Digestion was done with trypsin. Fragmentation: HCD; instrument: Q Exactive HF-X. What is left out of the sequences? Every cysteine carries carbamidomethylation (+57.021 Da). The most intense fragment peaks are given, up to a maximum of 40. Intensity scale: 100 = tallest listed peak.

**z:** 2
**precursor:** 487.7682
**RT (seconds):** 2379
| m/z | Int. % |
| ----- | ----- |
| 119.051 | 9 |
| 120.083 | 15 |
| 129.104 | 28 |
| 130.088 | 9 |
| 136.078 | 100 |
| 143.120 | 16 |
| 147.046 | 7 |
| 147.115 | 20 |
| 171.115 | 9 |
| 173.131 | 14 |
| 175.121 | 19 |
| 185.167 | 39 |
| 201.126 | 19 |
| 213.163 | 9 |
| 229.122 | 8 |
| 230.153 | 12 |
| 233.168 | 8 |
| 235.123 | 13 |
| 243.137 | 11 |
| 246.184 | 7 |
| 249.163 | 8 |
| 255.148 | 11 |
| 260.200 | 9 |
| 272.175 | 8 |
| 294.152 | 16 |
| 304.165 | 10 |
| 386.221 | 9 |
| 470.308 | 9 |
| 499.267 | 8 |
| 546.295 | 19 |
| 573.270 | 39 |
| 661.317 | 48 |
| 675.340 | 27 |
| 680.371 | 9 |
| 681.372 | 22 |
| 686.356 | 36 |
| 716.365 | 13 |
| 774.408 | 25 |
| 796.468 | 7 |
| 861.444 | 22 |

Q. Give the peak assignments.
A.
- y1 +R, 175.12
- y2 +E, 304.17
- y4 +IE, 546.30
- y5 +E, 675.34
- y6 +V, 774.41
- y7 +S, 861.44
- b2 +LS, 201.13
- a2, 173.13

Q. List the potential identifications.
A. LSVEIEER (prob. 0.99)
Likely also present: VSRDDLISGMNPR, charge 3, m/z 487.26; its peaks: y2 272.18, y3 386.22, b5 573.27, y6 661.32, b6 686.36